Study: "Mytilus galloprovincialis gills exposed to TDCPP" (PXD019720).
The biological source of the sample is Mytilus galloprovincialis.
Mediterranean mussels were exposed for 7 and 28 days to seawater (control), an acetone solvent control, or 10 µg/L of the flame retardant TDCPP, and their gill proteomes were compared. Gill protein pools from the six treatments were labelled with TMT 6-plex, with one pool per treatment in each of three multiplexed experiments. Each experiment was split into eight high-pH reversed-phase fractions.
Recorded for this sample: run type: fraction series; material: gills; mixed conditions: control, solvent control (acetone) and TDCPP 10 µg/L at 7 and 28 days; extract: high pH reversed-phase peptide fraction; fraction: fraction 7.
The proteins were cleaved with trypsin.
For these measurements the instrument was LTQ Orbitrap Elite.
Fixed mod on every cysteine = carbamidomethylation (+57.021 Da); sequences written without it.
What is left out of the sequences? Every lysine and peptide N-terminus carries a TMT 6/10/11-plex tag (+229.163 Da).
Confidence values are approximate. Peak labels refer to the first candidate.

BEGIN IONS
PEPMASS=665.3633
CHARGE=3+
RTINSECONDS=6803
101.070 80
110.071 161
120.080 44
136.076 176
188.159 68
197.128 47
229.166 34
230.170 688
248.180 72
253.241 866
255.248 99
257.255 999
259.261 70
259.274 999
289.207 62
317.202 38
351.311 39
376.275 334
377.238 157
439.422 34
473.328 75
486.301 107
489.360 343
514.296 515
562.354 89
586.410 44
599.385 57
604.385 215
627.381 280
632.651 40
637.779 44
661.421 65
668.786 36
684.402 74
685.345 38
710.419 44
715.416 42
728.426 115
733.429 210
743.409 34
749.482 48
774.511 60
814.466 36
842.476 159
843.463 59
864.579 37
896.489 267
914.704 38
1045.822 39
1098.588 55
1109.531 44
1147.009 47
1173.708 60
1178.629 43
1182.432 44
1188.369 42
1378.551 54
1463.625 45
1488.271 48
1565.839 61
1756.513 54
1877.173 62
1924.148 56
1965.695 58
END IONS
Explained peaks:
y1	376.28
y2	489.36
y3	604.39
y4	733.43
y5	896.49
b1	377.24
b2	514.30
b3	627.38
b4	728.43
b5	842.48
b7	1098.59
y4-H2O	715.42
b4-H2O	710.42
a2	486.30
a3	599.39
immonium Q	101.07
immonium H	110.07
immonium F	120.08
immonium Y	136.08
intact tag	230.17
Proposed sequence: FHLTNQQYEDLK 0.99
Molecular formula: C85[13C]8H142N20[15N]2O26 | Precursor error: +0.3 ppm | Share of listed intensity explained: 45% | Bond coverage: 10 of 11 | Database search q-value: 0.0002 | Source protein: Neuronal calcium sensor 1 (MGAL_10B061977, A0A8B6H2I3) | Residues whose order the peaks leave open: none